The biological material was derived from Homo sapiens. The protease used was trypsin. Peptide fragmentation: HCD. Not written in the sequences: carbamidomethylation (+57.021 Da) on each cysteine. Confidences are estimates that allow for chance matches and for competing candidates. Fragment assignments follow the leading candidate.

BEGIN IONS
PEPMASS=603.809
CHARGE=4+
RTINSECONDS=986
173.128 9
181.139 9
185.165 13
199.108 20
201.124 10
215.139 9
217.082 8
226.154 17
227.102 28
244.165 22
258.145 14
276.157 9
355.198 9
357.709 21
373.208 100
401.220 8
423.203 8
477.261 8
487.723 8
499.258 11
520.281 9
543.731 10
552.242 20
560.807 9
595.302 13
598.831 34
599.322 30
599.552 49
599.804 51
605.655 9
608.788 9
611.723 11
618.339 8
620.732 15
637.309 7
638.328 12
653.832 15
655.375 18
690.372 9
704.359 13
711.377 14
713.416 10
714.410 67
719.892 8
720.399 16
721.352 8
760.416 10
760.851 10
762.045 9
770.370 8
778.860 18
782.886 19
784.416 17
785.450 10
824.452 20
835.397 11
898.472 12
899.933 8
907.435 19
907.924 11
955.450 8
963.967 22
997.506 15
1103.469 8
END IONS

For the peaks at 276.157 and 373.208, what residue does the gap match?
A difference of 97.051 is observed; it matches proline (P), residue mass 97.053.

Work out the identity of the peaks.
276.157 y2 +EK; 373.208 y3 +P; 598.831 y11^2; 655.375 y12^2 +I; 719.892 y13^2 +E; 784.416 y14^2 +E; 762.045 y20^3; 423.203 b7^2; 487.723 b8^2 +E; 1103.469 b9 +E; 552.242 b9^2; 608.788 b10^2 +I; 637.309 b11^2 +G; 907.435 b16^2; 963.967 b17^2 +L; 258.145 y2-18; 355.198 y3-18; 711.377 y13-17^2; 543.731 b9-17^2; 955.450 b17-17^2; 599.552 precursor-17^4; 599.804 precursor-17^4 13C

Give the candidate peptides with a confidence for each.
KKKDDDDEEIGGPKEELIPEK [high, 99%]